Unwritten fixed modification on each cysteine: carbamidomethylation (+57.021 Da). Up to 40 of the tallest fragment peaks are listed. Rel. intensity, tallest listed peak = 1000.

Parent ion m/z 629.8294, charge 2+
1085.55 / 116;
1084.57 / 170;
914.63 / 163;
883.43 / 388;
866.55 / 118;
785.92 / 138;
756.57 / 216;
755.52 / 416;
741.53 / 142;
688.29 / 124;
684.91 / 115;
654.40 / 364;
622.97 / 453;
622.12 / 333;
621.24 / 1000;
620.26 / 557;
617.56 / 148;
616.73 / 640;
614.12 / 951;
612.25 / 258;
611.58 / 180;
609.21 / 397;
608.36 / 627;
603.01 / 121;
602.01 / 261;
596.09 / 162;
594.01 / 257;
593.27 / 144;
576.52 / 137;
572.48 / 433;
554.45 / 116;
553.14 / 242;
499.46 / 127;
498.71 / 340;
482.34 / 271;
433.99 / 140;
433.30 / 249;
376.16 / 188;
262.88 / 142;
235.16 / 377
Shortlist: {"DFLQTTAHAVR": "99%"}
Modified residues: none
Chemical formula: C55H87N17O17
Calculated monoisotopic mass: 1257.6466 Da
Error: -1.9 ppm
Explained intensity: 43%
Bond coverage: 9 of 10
Protein's organism: Serendipita vermifera
Precursor neutral mass: 1257.644 Da
Order taken from the database: A9-V10
Assignments: y4 at 482.34 | y5 at 553.14 | y6 at 654.40 | y7 at 755.52 | y8 at 883.43 | y9++ at 498.71 | y10++ at 572.48 | b2 at 262.88 | b3 at 376.16 | b8 at 914.63 | b10 at 1084.57 | y8-NH3 at 866.55 | b6-H2O at 688.29 | a2 at 235.16 | parent-H2O++ at 621.24 | y7 M+1 at 756.57 | b10 M+1 at 1085.55

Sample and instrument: The sample was obtained from Serendipita vermifera MAFF 305830. Experimental condition: method: 2D LC-MS/MS, LTQ Orbitrap. Enzymatic digestion was performed using trypsin. Low-resolution MS/MS; allow 0.5 m/z on fragment masses.